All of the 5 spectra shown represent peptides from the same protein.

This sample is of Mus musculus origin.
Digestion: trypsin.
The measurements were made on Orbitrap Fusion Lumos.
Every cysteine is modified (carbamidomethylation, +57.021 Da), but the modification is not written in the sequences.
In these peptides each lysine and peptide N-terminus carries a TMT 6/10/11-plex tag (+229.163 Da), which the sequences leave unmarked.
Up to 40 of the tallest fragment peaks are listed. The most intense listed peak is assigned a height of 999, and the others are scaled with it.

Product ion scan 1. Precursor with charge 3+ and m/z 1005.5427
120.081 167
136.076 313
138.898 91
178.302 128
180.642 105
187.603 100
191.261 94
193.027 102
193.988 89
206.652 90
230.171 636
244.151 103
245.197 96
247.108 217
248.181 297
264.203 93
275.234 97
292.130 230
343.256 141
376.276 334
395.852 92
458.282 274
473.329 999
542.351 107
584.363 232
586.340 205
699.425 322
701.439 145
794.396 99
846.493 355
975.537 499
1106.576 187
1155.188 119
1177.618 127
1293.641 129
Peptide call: LDQLFEMADQYQYQVVLVEPK (prob. 0.99)
Matched peaks: y1 at 376.276; y2 at 473.329; y4 at 701.439; b1 at 343.256; b2 at 458.282; b3 at 586.340; b4 at 699.425; b5 at 846.493; b6 at 975.537; b7 at 1106.576; b8 at 1177.618; y3-H2O at 584.363; int(QY) at 292.130; imm(F) at 120.081; imm(Y) at 136.076; tag ion at 230.171

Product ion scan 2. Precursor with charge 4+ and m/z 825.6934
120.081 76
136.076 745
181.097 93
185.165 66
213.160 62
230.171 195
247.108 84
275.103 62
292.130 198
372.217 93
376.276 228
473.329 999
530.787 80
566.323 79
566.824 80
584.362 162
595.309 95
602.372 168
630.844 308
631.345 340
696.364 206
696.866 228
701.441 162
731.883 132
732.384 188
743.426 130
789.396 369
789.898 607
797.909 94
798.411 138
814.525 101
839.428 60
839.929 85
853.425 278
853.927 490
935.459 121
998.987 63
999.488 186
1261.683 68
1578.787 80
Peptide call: ERLDQLFEMADQYQYQVVLVEPK (prob. 0.99)
Matched peaks: y1 at 376.276; y2 at 473.329; y3 at 602.372; y4 at 701.441; y5 at 814.525; b4 at 743.426; b4++ at 372.217; b7++ at 566.323; b8++ at 630.844; b9++ at 696.364; b10++ at 731.883; b11++ at 789.396; b12++ at 853.425; b14++ at 998.987; y3-H2O at 584.362; int(VL-CO) at 185.165; int(VL) at 213.160; int(QY) at 292.130; imm(F) at 120.081; imm(Y) at 136.076; tag ion at 230.171; b7++ 13C at 566.824; b8++ 13C at 631.345; b9++ 13C at 696.866; b10++ 13C at 732.384; b11++ 13C at 789.898; b12++ 13C at 853.927

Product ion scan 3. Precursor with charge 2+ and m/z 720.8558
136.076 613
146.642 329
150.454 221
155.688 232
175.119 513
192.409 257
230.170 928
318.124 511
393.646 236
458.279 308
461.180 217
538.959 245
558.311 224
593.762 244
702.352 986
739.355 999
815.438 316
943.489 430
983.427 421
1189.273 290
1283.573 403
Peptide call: LDEDLAGYCR (prob. 0.99)
Matched peaks: y1 at 175.119; y6 at 739.355; y8 at 983.427; b2 at 458.279; b4 at 702.352; b5 at 815.438; b7 at 943.489; y2-NH3 at 318.124; imm(Y) at 136.076; tag ion at 230.170

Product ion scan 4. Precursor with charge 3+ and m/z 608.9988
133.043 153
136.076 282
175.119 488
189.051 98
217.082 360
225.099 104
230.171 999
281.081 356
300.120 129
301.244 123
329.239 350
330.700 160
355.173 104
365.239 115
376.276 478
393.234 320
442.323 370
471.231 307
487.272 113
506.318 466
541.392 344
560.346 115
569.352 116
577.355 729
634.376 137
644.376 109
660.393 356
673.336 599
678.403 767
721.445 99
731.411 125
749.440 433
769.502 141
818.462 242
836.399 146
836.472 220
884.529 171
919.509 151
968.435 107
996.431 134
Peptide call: VLVLDDTNHERER (prob. 0.99)
Matched peaks: y1 at 175.119; y7++ at 471.231; b1 at 329.239; b2 at 442.323; b3 at 541.392; b5 at 769.502; b6 at 884.529; y5-NH3++ at 355.173; a1 at 301.244; tag ion at 230.171

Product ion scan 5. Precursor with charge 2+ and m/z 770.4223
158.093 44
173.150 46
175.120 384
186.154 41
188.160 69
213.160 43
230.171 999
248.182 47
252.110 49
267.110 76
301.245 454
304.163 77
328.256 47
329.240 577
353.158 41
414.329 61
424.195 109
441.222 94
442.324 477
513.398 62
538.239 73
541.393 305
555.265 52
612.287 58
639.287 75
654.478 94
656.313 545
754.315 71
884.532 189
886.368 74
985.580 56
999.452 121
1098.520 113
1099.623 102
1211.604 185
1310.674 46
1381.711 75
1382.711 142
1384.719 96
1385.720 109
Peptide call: VLVLDDTNHER (prob. 0.99)
Matched peaks: y1 at 175.120; y2 at 304.163; y3 at 441.222; y4 at 555.265; y5 at 656.313; y7 at 886.368; y8 at 999.452; y9 at 1098.520; y10 at 1211.604; b1 at 329.240; b2 at 442.324; b3 at 541.393; b4 at 654.478; b6 at 884.532; b7 at 985.580; b8 at 1099.623; y1-NH3 at 158.093; y3-NH3 at 424.195; y4-NH3 at 538.239; y5-NH3 at 639.287; y6-NH3 at 754.315; a1 at 301.245; a2 at 414.329; a3 at 513.398; int(LV) at 213.160; int(NH) at 252.110; int(HE) at 267.110; int(TNH) at 353.158; tag ion at 230.171

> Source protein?
2',3'-cyclic-nucleotide 3'-phosphodiesterase (Cnp, P16330).

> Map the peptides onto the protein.
LDEDLAGYCR (103-112), VLVLDDTNHER (117-127), VLVLDDTNHERER (117-129), ERLDQLFEMADQYQYQVVLVEPK (128-150), LDQLFEMADQYQYQVVLVEPK (130-150).

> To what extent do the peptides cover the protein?
44 out of 420 residues (10%).